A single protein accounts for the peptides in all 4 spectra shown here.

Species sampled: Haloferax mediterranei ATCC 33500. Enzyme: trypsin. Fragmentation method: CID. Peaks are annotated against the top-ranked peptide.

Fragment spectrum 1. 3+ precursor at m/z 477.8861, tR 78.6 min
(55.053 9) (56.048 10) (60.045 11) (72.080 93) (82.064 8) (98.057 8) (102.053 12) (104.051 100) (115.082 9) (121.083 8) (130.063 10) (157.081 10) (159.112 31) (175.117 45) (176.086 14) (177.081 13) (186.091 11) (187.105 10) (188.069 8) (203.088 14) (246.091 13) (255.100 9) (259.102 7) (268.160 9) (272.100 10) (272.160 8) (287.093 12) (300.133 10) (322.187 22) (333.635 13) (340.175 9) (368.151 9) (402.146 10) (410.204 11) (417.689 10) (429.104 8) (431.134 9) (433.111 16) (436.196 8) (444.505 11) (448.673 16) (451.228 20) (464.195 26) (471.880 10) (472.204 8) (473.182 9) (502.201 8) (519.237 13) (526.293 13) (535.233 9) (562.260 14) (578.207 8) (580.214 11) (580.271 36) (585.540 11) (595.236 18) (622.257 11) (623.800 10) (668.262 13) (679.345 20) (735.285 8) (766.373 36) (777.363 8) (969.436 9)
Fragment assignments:
60.045	immonium S
72.080	immonium V
104.051	immonium M
175.117	y1
203.088	b2
246.091	internal NM
322.187	y2
340.175	y5²⁺
410.204	y7-H2O²⁺
451.228	y3
464.195	b4
471.880	p-H2O³⁺
472.204	p-NH3³⁺
562.260	y4-H2O
578.207	b5-NH3
580.271	y4
595.236	b5
679.345	y5
735.285	b7-H2O
766.373	y6
Top hit: MAFNMASVEEFR
Certainty: 0.99

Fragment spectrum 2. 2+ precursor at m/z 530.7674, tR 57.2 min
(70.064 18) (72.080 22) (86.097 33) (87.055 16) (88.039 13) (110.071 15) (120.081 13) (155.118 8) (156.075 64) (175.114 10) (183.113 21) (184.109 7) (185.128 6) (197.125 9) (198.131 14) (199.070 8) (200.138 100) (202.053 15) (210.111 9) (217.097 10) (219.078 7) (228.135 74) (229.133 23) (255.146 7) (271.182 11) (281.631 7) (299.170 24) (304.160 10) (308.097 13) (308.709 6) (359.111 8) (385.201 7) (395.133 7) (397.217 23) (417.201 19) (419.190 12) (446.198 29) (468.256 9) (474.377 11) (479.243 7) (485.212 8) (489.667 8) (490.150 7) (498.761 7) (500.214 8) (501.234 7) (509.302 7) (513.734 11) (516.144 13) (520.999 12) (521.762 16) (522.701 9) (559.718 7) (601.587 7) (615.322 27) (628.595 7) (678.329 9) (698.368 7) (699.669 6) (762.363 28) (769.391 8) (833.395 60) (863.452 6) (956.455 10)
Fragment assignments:
72.080	immonium V
86.097	immonium L/I
87.055	a1
110.071	immonium H
120.081	immonium F
156.075	y1
185.128	internal LA
200.138	a2
219.078	internal AM[Oxidation]
228.135	b2
255.146	y2
271.182	a3
299.170	b3
385.201	y8-CH4SO²⁺
397.217	y4
417.201	y8²⁺
446.198	b4
468.256	y5
498.761	p-CH4SO²⁺
521.762	p-H2O²⁺
615.322	y6
762.363	y7
833.395	y8
Top hit: NLAM[Oxidation]FAAAVH
Certainty: 0.99

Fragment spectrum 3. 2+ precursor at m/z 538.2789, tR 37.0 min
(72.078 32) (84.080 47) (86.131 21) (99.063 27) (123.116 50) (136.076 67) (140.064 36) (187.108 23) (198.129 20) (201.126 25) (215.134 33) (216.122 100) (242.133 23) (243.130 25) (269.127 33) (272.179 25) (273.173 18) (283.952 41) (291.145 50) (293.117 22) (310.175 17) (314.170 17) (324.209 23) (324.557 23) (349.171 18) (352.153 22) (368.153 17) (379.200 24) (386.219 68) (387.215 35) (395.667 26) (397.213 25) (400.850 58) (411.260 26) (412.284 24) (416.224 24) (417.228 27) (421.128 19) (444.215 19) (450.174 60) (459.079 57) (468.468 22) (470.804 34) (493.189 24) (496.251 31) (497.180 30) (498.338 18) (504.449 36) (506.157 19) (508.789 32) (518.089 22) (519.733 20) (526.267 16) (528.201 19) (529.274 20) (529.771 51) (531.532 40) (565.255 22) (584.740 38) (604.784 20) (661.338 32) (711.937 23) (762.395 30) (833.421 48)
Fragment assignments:
243.130	b2
314.170	b3
386.219	y3
397.213	b4-H2O
529.274	p-H2O²⁺
529.771	p-NH3²⁺
661.338	y5
762.395	y6
833.421	y7
Top hit: ELATFQNPR
Certainty: 0.95

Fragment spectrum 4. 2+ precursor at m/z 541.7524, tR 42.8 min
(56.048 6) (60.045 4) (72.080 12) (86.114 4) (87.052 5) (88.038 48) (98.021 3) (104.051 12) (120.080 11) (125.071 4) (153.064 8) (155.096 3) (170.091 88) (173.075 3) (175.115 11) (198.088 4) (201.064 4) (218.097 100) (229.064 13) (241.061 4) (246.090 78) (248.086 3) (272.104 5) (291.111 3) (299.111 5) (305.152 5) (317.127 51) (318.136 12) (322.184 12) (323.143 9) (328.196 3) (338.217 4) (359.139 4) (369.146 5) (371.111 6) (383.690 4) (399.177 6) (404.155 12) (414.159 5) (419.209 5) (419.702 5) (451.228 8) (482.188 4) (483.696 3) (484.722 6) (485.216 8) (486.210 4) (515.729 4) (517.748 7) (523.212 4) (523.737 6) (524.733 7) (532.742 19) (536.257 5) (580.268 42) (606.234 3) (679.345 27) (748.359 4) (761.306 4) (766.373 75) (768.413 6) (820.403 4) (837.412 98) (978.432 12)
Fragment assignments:
60.045	immonium S
72.080	immonium V
104.051	immonium M
120.080	immonium F
218.097	a2
229.064	b2-NH3
246.090	b2
299.111	b3-H2O
317.127	b3
322.184	y2
383.690	y6²⁺
404.155	b4
419.209	y7²⁺
451.228	y3
484.722	y8²⁺
485.216	b5-H2O
486.210	b5-NH3
532.742	p-H2O²⁺
580.268	y4
679.345	y5
748.359	y6-H2O
761.306	b7
766.373	y6
837.412	y7
Top hit: NMASVEEFR
Certainty: 0.99

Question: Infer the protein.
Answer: ABC transporter substrate-binding protein (oppA, I3R270).

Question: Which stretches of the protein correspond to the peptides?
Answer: NLAMFAAAVH (200-209), MAFNMASVEEFR (314-325), NMASVEEFR (317-325), ELATFQNPR (395-403).

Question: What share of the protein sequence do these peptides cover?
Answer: 31 of 572 residues, which is 5%.